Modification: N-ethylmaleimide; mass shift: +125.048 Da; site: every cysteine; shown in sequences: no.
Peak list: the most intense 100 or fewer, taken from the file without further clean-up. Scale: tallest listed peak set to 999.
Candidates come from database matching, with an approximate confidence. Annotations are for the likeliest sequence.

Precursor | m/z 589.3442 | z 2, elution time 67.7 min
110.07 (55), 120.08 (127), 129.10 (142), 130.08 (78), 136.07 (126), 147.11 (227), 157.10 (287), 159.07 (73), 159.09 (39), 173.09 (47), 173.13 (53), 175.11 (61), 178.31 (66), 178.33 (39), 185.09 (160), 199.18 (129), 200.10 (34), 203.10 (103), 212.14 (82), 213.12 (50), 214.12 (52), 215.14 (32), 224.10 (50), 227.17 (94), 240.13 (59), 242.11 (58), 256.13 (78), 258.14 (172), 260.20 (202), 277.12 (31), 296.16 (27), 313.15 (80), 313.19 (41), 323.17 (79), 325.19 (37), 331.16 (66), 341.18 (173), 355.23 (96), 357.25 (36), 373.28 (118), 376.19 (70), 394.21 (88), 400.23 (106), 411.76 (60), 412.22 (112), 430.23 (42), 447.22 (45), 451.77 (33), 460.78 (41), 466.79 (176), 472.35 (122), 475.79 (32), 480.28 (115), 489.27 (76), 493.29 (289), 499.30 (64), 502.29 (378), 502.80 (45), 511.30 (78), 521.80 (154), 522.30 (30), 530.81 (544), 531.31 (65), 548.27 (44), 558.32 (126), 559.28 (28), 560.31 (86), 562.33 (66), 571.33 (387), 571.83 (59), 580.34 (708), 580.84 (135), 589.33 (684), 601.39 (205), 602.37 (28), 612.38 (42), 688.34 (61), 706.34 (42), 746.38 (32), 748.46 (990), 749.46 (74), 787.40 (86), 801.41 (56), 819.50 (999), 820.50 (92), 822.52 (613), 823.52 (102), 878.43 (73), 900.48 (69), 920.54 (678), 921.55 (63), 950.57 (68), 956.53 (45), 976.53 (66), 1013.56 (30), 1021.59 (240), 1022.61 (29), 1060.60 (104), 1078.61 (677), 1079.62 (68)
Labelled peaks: 120.08 -> immonium F, 129.10 -> a2, 130.08 -> y1-17, 147.11 -> y1, 157.10 -> b2, 159.07 -> GT internal, 173.09 -> TA internal, 175.11 -> TT-28 internal, 185.09 -> TT-18 internal, 199.18 -> II-28 internal, 203.10 -> TT internal, 227.17 -> II internal, 240.13 -> b3-18, 258.14 -> b3, 260.20 -> y2, 277.12 -> FE internal, 331.16 -> GTTA internal, 341.18 -> b4-18, 373.28 -> y3, 376.19 -> FEV internal, 412.22 -> b5-18, 430.23 -> b5, 447.22 -> AFEV internal, 451.77 -> y8-18^2, 460.78 -> y8^2, 472.35 -> y4, 489.27 -> FEVI internal, 502.29 -> y9-18^2, 502.80 -> y9-18^2+i, 511.30 -> y9^2, 530.81 -> y10-18^2, 531.31 -> y10-18^2+i, 559.28 -> b6-18, 580.34 -> prec-18^2, 580.84 -> prec-18^2+i, 601.39 -> y5, 688.34 -> b7-18, 706.34 -> b7, 748.46 -> y6, 749.46 -> y6+i, 787.40 -> b8-18, 819.50 -> y7, 820.50 -> y7+i, 900.48 -> b9-18, 920.54 -> y8, 921.55 -> y8+i, 1013.56 -> b10-18, 1021.59 -> y9, 1060.60 -> y10-18, 1078.61 -> y10, 1079.62 -> y10+i
Proposed sequence: VGTTAFEVIIK, probability 99%
Chemical formula: C55H92N12O16
Monoisotopic mass: 1176.6754 Da
Error: -1.3 ppm
Share of listed intensity explained: 65%
Backbone bonds with an ion: 10 of 10
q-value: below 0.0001
Peptide ends: one end was not made by the enzyme
Residues the ladder does not order: none

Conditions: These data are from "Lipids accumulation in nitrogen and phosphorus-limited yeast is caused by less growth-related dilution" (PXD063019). The study's record names Yarrowia lipolytica and Rhodotorula toruloides. Protein digestion was performed with trypsin. Dissociation method: HCD.